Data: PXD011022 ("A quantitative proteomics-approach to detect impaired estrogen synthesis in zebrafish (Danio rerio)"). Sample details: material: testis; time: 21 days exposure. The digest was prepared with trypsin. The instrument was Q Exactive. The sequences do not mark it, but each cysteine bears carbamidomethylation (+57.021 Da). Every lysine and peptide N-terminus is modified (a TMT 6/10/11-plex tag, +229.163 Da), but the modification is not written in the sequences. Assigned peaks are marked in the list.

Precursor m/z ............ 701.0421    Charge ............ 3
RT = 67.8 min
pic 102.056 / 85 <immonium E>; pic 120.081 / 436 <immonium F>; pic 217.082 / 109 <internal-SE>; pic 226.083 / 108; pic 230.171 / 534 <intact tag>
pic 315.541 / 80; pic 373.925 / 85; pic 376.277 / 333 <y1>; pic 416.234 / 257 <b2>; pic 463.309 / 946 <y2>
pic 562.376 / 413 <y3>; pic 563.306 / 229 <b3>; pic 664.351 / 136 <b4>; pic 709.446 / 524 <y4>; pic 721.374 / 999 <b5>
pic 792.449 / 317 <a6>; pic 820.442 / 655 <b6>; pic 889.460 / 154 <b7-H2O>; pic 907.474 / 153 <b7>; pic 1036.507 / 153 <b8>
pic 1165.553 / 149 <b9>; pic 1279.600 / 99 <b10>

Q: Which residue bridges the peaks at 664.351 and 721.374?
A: A residue mass of 57.021, that of glycine (G), matches the observed gap of 57.023.

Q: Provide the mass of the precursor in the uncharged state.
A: Subtract 1.00728 from the m/z and multiply the result by 3: 2100.104 Da.

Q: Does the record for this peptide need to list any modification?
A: No, nothing to report.

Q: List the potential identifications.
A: ADFTGVSEENIFVSK
Certainty: very strong

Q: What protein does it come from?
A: Thyroxine-binding globulin (serpina7, F8W5C3), residues 330 to 344.

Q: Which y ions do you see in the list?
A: y1, y2, y3 and y4.

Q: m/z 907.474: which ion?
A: At m/z 907.474: b7, corresponding to the first 7 residues (ADFTGVS), charge 1+.

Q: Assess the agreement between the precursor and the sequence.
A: Expected m/z 701.0454; deviation -4.8 ppm.